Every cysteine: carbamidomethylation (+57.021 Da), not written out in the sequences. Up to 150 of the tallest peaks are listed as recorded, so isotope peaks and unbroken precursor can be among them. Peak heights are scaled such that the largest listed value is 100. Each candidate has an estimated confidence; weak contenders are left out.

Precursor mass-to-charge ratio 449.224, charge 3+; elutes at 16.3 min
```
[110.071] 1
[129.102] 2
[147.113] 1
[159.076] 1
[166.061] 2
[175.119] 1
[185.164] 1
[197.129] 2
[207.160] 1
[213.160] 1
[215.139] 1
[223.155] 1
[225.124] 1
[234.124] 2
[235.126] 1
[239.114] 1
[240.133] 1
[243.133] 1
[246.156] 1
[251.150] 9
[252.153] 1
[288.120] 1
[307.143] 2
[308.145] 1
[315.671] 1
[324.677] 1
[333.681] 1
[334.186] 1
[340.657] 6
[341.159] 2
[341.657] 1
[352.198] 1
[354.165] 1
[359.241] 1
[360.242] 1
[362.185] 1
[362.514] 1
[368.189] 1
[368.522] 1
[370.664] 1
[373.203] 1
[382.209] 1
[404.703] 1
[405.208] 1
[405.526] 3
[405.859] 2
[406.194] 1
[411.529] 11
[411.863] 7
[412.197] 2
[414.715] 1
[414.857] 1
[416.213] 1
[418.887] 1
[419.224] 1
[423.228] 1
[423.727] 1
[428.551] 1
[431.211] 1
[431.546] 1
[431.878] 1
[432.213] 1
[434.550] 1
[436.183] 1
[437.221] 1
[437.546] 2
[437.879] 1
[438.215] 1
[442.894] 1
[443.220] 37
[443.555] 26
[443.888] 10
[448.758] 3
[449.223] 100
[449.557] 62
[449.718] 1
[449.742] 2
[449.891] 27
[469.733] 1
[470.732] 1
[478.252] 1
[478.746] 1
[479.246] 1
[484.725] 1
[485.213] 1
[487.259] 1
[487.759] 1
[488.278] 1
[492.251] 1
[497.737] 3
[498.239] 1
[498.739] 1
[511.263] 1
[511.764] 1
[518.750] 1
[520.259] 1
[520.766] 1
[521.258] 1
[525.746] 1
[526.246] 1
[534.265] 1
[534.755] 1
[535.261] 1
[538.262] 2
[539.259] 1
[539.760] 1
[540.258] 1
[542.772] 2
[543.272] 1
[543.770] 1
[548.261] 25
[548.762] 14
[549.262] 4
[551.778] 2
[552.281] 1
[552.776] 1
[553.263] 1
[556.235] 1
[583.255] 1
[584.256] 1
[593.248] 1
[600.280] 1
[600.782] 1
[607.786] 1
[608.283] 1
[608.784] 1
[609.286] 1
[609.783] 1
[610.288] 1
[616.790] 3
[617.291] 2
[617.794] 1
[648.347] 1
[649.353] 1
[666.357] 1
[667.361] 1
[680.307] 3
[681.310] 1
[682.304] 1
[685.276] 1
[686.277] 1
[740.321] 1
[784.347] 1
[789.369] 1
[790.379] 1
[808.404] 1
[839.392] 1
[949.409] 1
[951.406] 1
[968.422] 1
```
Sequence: LHTGEKPFECK (confidence 99%)
Modifications: only the fixed ones; Calculated mass: 1344.6496 Da; Backbone bonds with an ion: 9 of 10; Residues the ladder does not order: G4-E5
Ion assignments:
147.113 y1
307.143 y2
436.183 y3
583.255 y4
680.307 y5
340.657 y5++
808.404 y6
404.703 y6++
497.737 y8++
548.261 y9++
616.790 y10++
411.529 y10+++
251.150 b2
352.198 b3
538.262 b5
666.357 b6
333.681 b6++
382.209 b7++
520.259 b9++
600.280 b10++
129.102 y1-H2O
539.259 y9-H2O++
607.786 y10-H2O++
648.347 b6-H2O
324.677 b6-H2O++
373.203 b7-H2O++
511.263 b9-H2O++
223.155 a2
443.220 prec-H2O+++
449.223 prec+++
159.076 internal-TG
239.114 internal-HT
288.120 internal-TGE
416.213 internal-TGEK
110.071 Imm-H
252.153 b2 13C
308.145 y2 13C
334.186 b6++ 13C
341.159 y5++ 13C
341.657 y5++ 13C2
405.208 y6++ 13C
411.863 y10+++ 13C
412.197 y10+++ 13C2
443.555 prec-H2O+++ 13C
443.888 prec-H2O+++ 13C2
449.557 prec+++ 13C
449.891 prec+++ 13C2
498.239 y8++ 13C
498.739 y8++ 13C2
511.764 b9-H2O++ 13C
539.760 y9-H2O++ 13C
540.258 y9-H2O++ 13C2
548.762 y9++ 13C
549.262 y9++ 13C2
584.256 y4 13C
600.782 b10++ 13C
608.283 y10-H2O++ 13C
608.784 y10-H2O++ 13C2
617.291 y10++ 13C
617.794 y10++ 13C2
649.353 b6-H2O 13C
667.361 b6 13C
681.310 y5 13C

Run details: Conditions of this sample: run type: standard. MS2 fragmentation method: HCD. The sample consists of synthetic peptides.